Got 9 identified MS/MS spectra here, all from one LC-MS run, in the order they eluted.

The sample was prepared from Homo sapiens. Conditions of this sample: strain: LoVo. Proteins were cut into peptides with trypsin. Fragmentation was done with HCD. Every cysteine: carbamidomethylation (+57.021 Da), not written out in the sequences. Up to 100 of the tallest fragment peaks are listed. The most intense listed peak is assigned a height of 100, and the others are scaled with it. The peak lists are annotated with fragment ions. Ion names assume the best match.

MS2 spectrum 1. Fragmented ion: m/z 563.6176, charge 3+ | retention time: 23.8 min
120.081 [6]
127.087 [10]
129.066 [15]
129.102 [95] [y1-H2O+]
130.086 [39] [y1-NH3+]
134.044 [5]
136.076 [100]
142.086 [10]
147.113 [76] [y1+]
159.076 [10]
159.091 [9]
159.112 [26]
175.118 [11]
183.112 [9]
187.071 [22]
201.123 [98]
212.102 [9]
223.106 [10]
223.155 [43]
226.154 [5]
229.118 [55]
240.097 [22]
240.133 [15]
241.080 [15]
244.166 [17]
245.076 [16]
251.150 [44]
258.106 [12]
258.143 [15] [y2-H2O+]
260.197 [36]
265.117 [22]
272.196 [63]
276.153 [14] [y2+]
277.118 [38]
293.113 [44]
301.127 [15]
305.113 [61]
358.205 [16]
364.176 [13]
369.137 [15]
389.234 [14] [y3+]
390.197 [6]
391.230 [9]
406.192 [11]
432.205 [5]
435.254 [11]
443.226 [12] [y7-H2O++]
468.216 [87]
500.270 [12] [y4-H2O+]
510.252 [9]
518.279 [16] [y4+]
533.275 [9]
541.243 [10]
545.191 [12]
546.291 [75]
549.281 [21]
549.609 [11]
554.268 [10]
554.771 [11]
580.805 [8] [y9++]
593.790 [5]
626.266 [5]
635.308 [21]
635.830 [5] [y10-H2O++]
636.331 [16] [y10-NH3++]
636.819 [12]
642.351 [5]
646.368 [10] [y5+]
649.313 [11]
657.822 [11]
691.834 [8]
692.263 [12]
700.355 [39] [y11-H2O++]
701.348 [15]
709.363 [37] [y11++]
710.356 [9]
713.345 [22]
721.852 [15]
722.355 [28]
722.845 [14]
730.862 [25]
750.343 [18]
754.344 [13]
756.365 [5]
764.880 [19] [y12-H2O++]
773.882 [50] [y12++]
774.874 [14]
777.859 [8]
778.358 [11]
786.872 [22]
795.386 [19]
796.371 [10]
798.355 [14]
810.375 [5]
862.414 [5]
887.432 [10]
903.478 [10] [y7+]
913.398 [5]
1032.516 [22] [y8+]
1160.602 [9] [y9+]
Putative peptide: [Carbamyl]-VEEQKEEQKELEK
Certainty: 0.99

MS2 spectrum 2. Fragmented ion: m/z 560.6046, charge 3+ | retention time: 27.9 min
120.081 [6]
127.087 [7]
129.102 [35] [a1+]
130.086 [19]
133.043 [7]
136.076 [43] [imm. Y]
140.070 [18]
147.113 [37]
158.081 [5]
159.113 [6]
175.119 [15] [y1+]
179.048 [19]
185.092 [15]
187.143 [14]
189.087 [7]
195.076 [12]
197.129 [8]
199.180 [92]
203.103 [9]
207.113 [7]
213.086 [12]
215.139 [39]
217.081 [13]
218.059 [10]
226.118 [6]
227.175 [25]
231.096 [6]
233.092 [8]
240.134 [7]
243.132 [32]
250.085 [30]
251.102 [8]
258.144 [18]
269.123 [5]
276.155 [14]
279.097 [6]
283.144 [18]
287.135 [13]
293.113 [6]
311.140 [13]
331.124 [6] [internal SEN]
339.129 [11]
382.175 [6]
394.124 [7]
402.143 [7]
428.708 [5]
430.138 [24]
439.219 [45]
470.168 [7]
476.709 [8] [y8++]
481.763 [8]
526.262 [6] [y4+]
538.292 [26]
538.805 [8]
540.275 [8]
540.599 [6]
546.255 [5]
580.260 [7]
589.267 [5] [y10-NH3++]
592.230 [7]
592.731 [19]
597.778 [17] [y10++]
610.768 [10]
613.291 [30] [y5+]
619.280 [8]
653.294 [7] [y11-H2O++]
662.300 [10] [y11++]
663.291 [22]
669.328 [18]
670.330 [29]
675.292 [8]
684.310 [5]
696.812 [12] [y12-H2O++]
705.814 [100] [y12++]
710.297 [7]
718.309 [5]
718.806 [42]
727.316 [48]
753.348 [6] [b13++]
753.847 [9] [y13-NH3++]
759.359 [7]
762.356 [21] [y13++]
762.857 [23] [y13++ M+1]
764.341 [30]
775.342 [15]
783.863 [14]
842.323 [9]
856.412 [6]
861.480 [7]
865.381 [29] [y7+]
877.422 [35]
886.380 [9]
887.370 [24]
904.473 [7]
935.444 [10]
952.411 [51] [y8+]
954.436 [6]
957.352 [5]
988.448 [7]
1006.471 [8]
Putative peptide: [Carbamyl]-ILSENKSHDSSTYR
Certainty: 0.99

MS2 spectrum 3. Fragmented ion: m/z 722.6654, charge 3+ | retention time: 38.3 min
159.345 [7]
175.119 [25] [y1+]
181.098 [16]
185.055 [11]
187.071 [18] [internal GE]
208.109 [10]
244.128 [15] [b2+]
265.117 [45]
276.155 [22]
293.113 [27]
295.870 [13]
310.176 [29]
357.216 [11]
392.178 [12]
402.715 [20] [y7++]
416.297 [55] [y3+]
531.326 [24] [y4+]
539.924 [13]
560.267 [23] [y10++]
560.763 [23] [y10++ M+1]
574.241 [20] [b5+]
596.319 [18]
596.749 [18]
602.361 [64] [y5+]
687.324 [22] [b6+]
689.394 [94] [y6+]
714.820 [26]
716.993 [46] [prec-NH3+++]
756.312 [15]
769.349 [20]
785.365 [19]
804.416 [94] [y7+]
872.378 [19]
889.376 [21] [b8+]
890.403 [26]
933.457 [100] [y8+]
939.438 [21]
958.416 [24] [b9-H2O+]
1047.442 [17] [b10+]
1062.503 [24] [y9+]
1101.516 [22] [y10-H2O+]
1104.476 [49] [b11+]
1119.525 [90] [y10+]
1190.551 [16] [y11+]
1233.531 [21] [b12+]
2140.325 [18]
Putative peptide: KDSNELSDSAGEEDSADLKR
Certainty: 0.99

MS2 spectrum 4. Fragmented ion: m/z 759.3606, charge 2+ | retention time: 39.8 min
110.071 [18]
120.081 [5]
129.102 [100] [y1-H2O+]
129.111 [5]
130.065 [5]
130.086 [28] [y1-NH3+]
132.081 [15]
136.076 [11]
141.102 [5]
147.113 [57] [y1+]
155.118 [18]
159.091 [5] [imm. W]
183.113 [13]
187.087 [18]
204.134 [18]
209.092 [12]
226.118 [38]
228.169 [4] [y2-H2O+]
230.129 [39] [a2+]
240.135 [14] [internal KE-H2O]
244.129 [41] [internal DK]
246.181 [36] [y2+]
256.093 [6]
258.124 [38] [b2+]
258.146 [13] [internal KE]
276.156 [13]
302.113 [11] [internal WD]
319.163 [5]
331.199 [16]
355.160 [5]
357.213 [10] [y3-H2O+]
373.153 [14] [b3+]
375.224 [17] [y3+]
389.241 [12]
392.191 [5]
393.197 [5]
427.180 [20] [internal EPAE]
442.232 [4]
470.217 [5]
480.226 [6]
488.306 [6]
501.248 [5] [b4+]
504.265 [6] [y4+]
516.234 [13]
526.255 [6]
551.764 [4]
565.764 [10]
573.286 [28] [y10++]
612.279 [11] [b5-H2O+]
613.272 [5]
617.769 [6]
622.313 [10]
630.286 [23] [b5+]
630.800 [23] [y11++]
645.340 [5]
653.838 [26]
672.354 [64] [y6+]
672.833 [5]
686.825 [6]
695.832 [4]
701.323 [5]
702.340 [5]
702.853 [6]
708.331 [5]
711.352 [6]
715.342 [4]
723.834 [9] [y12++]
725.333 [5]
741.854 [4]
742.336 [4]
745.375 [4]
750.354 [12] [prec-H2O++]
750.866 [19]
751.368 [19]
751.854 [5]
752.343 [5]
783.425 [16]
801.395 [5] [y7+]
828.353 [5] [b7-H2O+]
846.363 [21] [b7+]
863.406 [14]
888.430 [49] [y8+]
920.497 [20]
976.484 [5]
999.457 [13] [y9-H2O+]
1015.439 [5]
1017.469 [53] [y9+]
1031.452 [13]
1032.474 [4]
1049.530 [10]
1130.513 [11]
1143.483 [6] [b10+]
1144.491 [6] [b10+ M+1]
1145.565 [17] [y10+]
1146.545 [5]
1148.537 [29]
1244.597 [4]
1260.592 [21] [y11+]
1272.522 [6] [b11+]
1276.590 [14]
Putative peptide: AWDKESEPAEEVK
Certainty: 0.99

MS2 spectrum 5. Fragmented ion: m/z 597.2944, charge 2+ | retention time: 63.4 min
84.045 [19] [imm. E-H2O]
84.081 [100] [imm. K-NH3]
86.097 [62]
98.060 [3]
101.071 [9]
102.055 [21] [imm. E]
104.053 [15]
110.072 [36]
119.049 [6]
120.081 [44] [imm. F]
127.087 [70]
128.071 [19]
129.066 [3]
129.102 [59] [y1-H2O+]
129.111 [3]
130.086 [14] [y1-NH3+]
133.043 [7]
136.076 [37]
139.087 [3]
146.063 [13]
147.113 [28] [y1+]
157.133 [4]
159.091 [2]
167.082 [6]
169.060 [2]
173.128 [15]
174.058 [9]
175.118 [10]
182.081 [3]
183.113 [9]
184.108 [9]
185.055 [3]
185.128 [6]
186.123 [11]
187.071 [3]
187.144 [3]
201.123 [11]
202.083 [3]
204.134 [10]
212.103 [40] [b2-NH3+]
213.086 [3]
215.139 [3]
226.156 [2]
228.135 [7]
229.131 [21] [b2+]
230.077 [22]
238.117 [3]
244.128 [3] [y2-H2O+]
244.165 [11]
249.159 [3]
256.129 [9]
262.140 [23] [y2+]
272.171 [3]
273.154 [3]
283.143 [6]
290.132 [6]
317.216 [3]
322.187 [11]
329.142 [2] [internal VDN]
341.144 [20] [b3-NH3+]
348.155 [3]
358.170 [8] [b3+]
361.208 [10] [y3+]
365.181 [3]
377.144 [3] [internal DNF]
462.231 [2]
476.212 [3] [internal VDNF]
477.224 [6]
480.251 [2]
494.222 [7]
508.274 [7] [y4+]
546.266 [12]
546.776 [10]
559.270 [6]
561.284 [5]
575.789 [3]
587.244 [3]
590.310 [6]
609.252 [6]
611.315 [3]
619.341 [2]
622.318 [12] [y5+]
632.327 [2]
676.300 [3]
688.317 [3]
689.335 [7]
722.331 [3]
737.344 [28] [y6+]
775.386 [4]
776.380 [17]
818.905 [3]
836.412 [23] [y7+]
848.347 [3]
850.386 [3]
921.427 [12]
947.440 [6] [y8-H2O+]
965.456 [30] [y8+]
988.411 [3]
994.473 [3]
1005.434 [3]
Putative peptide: [Carbamyl]-GKEVDNFVDK
Certainty: 0.99

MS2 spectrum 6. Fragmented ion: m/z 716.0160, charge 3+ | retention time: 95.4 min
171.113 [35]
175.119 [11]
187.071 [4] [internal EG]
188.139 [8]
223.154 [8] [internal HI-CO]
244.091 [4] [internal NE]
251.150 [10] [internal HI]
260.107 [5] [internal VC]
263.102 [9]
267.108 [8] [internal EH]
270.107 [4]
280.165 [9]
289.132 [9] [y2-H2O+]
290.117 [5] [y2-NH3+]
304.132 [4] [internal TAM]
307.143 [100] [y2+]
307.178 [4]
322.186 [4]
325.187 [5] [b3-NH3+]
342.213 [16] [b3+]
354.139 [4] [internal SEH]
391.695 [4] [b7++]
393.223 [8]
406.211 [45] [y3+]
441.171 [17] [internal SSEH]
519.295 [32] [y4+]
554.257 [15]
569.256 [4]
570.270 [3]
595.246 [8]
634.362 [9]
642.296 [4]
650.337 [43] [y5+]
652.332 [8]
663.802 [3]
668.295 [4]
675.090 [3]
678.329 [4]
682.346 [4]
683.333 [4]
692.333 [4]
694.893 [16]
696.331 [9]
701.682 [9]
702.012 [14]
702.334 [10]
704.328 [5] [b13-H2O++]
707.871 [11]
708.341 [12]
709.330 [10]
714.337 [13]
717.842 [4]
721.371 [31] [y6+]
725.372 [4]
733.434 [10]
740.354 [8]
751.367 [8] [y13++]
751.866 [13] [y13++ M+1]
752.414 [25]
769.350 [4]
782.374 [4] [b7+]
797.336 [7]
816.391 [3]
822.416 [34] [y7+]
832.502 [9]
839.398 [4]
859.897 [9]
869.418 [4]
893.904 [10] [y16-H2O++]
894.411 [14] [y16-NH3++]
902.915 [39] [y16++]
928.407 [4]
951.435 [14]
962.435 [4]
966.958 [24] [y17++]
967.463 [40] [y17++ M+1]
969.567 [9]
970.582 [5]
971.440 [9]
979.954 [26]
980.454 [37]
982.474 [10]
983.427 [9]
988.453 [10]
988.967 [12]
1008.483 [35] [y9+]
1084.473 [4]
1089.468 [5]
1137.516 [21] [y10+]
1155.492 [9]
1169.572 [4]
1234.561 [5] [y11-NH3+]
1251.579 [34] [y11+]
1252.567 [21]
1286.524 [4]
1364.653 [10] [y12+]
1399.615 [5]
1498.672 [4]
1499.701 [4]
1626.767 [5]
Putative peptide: [Carbamyl]-AVKSSEHINEGETAMLVCK
Certainty: 0.90
Runners-up: AVK[Carbamyl]SSEHINEGETAMLVCK (prob. 0.05)

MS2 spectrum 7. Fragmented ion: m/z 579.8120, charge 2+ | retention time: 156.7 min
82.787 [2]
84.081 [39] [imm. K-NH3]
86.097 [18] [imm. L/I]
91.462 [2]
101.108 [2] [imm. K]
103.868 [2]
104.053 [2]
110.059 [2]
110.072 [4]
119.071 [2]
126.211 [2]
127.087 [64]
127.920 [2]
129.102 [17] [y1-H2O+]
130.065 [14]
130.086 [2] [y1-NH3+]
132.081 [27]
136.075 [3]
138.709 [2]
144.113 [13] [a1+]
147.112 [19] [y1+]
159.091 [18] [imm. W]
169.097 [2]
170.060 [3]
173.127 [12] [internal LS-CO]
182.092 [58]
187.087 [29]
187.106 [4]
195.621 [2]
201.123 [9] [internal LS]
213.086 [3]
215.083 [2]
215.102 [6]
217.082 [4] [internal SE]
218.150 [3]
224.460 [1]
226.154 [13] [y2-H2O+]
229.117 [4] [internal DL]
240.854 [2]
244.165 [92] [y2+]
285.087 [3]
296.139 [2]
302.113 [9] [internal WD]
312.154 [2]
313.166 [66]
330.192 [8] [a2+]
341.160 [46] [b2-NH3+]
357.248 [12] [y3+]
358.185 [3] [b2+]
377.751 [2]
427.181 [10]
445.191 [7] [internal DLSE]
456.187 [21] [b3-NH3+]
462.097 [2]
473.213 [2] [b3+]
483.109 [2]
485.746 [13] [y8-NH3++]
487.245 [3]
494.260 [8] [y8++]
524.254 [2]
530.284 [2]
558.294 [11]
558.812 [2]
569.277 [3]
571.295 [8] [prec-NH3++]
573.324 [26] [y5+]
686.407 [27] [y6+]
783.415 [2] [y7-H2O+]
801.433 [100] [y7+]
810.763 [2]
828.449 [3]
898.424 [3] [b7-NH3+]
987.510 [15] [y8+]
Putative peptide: [Carbamyl]-KWDLSELPK
Certainty: 0.98

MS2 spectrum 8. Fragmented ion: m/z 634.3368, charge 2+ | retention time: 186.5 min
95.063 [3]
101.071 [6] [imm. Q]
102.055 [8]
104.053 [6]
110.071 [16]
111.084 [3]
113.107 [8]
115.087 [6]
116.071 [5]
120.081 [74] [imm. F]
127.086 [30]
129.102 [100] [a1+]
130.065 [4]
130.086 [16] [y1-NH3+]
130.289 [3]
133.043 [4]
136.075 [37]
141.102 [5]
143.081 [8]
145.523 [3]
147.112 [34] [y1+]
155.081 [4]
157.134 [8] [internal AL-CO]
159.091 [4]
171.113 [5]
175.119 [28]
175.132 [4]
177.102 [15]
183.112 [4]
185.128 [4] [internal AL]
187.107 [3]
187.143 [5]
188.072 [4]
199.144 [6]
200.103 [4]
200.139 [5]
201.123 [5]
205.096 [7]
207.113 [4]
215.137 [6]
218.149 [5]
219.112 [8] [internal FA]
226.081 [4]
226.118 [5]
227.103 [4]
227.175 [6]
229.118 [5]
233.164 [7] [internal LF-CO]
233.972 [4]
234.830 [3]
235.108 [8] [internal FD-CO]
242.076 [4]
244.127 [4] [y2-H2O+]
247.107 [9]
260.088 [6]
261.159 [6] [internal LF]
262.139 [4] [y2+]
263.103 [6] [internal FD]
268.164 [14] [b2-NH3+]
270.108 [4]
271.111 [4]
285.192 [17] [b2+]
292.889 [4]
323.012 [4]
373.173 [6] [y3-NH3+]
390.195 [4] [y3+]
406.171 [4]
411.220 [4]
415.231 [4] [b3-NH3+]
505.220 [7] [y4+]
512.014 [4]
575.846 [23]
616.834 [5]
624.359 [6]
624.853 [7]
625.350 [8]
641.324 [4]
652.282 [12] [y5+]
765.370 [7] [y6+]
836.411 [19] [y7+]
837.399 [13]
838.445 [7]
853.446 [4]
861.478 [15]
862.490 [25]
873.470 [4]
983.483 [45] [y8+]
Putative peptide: [Carbamyl]-LKFALFDQDK
Certainty: 0.99

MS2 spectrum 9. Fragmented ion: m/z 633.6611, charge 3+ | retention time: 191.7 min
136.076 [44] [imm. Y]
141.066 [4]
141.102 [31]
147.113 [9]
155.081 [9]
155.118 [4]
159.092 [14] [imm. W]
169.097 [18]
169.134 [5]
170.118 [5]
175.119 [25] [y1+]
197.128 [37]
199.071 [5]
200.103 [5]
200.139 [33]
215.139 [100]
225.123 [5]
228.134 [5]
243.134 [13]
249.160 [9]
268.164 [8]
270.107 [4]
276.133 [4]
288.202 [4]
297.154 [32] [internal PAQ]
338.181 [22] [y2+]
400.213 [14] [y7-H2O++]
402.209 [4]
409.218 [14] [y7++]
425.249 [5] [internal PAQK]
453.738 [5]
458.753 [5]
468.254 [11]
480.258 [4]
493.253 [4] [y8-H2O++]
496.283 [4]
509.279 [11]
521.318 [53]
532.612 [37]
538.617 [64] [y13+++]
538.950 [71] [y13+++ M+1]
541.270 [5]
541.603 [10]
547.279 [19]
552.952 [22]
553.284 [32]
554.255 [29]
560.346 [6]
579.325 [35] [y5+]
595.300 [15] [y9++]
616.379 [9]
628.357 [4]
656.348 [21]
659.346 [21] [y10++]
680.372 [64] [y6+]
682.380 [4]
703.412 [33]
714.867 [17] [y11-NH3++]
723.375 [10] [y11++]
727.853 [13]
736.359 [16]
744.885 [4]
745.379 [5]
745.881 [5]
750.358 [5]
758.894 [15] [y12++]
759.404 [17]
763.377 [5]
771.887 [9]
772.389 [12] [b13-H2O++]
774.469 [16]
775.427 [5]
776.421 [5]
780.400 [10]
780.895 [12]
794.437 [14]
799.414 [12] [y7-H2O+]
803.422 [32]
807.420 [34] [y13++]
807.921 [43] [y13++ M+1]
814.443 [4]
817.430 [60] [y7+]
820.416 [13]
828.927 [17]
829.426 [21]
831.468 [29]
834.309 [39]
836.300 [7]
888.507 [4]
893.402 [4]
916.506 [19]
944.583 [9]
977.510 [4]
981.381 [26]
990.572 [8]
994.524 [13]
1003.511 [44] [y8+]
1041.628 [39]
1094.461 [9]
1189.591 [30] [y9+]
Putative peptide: [Carbamyl]-ELPAQKWWHTGALYR
Certainty: 0.99